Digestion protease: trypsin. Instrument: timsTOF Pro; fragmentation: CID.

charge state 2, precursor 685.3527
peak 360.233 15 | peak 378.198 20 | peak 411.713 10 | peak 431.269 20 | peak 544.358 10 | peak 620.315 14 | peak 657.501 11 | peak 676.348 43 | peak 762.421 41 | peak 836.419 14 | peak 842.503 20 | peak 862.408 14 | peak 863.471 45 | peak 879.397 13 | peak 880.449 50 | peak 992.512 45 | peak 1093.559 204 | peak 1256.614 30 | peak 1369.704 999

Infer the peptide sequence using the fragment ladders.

The precursor at m/z 685.3527 with charge 2+ has a neutral mass of 1368.691 Da.

y ions in order from the C-terminus, measured from water plus a proton (19.018):
y(n) 360.233: +341.215 = residues not identified by this step
y(n) 431.269: +71.036 = A
y(n) 544.358: +113.089 = L/I
y(n) 762.421: +218.063 = perhaps A + M(+15.99), or M + S (order unknown)
y(n) 863.471: +101.050 = T
y(n) 992.512: +129.041 = E
y(n) 1093.559: +101.047 = T
y(n) 1256.614: +163.055 = Y
From: last y ion; to: whole peptide (MH+); difference: 113.08 = L/I

The steps fix LYTET{218.063}LA{341.215}, where a mass stands for residues that they leave open. L is written for L/I.

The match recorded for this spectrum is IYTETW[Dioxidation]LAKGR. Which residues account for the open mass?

218.063 Da is W[Dioxidation], whose residues add up to 218.069.
341.215 Da is KGR, whose residues add up to 341.218.
Calculated mass 1368.704 Da; observed 1368.691 Da.

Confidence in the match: fairly confident
Assignments: 360.233 -> y3; 378.198 -> b3; 431.269 -> y4; 544.358 -> y5; 676.348 -> p-H2O^2; 762.421 -> y6; 863.471 -> y7; 992.512 -> y8; 1093.559 -> y9; 1256.614 -> y10; 1369.704 -> p